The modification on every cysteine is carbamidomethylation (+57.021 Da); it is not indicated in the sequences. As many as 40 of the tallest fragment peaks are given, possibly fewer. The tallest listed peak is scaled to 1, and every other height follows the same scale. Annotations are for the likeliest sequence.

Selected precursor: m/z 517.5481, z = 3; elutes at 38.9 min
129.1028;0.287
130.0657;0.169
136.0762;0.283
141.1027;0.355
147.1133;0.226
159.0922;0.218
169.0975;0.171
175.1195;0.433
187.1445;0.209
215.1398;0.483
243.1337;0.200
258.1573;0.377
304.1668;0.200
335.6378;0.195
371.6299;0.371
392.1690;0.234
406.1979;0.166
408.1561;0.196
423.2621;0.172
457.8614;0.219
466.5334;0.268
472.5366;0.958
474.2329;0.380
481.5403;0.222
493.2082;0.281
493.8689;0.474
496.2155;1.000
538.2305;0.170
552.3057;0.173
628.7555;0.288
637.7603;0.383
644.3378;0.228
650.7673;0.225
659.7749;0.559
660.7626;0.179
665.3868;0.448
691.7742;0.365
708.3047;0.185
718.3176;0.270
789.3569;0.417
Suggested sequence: not identified

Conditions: The sample derives from Homo sapiens. Recorded for this sample: material: lens fiber cells; extract: urea-insoluble fraction. Protease for the digest: trypsin. Instrument and fragmentation method: Q Exactive, HCD.